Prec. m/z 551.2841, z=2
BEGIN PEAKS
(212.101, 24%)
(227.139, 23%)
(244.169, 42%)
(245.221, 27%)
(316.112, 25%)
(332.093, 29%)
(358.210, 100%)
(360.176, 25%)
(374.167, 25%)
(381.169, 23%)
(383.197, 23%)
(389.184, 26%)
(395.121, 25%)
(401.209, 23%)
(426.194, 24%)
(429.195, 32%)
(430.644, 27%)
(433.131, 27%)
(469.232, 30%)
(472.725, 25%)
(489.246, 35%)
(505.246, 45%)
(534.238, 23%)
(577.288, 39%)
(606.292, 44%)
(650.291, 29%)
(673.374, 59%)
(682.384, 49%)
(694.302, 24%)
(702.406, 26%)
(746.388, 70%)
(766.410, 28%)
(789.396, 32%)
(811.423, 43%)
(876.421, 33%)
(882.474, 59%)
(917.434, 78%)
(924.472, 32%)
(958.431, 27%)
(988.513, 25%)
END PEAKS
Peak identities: 244.169 y_2 +PK, 358.210 y_3 +N, 489.246 y_4 +M, 673.374 y_6 +LA, 917.434 y_8 +ED, 429.195 b_4, 227.139 y_2-NH3, 316.112 AED internal
First choice: LAEDLAMNPK - 0.99
Elemental formula: C47H80N12O16S | Precursor mass error: +0.0 ppm | Cleavages seen: 5 of 9 | Protein match: Vitellogenin-2-like (LOC116055329, A0A8D0ADA5) | Neutral mass: 1100.554 Da | Order taken from the database: L1-A2, E3-D4, L5-A6, P9-K10

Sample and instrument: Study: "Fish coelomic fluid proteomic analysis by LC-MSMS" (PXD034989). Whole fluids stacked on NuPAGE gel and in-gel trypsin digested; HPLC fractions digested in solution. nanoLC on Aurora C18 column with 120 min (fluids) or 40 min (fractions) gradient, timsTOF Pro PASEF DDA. Digestion was done with trypsin. The data come from timsTOF Pro.